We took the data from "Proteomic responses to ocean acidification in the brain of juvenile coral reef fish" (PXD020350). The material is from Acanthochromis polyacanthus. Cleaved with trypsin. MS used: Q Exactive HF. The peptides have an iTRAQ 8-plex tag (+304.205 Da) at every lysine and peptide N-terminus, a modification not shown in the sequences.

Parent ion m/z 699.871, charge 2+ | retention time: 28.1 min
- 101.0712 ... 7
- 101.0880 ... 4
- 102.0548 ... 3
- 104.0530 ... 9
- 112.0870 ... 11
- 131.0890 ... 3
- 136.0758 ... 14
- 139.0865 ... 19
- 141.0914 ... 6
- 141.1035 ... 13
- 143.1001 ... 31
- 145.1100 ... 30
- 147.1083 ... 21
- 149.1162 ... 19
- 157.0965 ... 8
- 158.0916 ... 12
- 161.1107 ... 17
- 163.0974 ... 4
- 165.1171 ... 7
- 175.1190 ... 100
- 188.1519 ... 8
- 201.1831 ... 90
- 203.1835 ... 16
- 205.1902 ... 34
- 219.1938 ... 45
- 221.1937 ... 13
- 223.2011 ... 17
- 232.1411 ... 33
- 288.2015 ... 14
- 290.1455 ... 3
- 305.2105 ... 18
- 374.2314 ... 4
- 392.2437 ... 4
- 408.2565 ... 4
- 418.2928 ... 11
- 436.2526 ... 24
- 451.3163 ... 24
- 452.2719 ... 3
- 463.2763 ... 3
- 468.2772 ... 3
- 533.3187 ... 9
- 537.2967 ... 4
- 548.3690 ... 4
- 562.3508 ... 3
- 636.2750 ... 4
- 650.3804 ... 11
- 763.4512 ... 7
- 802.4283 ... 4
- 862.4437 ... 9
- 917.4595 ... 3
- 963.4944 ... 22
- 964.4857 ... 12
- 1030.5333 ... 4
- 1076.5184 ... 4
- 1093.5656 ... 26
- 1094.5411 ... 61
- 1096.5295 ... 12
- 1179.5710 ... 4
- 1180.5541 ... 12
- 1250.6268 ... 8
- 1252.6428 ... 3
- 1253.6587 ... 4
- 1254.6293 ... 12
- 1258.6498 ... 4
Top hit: MTLLNTMDR
Confidence: firm
Lower-ranked matches: none found
Matched intensity: 24%
Backbone bonds with an ion: 6 of 8
From protein: 2-oxoisovalerate dehydrogenase subunit alpha (A0A3Q1FVC0)
Taxon: Acanthochromis polyacanthus
Observed mass: 1397.727 Da
Stretches of unproven order: N5-M7
Ions assigned: y1 at 175.1190; b1 at 436.2526; y8 at 963.4944; intact tag at 305.2105; y1-NH3 at 158.0916; immonium R-NH3 at 112.0870; b3 at 650.3804; y7 at 862.4437; immonium M at 104.0530; y5 at 636.2750; b2 at 537.2967; a1 at 408.2565; y2 at 290.1455